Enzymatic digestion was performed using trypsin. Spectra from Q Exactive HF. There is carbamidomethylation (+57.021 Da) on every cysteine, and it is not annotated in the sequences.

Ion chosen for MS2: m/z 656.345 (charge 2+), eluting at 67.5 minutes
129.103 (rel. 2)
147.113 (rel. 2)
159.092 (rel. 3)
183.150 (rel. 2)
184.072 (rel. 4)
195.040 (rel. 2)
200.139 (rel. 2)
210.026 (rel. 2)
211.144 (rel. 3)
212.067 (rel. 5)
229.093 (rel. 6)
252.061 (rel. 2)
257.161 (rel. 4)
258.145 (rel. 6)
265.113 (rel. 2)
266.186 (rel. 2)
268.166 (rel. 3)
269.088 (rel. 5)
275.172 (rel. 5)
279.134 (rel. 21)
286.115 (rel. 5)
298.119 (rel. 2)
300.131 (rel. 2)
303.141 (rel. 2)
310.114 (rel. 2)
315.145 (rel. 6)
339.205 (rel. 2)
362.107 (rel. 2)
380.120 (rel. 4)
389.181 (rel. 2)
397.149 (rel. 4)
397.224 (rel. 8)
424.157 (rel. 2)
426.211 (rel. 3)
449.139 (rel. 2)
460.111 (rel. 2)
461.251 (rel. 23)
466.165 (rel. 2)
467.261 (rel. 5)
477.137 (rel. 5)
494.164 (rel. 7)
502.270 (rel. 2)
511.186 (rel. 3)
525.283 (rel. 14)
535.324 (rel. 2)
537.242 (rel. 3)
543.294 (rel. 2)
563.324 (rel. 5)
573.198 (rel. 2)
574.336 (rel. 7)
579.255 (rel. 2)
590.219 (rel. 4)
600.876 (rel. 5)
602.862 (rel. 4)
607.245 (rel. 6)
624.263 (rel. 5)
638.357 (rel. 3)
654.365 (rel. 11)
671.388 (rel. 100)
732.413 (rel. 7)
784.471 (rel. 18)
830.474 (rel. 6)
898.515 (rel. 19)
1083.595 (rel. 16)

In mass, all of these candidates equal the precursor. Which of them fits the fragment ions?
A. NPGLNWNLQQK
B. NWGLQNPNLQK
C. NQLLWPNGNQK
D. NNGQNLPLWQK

D

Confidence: 0.99
Peak labels: 129.103 -> y1-H2O+ | 147.113 -> y1+ | 159.092 -> immonium W | 183.150 -> internal LP-CO | 211.144 -> internal LP | 212.067 -> b2-NH3+ | 229.093 -> b2+ | 257.161 -> y2-H2O+ | 258.145 -> y2-NH3+ | 269.088 -> b3-NH3+ | 275.172 -> y2+ | 286.115 -> b3+ | 300.131 -> internal NGQ | 315.145 -> internal WQ | 397.149 -> b4-NH3+ | 397.224 -> internal PLW | 461.251 -> y3+ | 511.186 -> b5-NH3+ | 525.283 -> internal PLWQ | 574.336 -> y4+ | 654.365 -> y5-NH3+ | 671.388 -> y5+ | 784.471 -> y6+ | 898.515 -> y7+ | 1083.595 -> y9+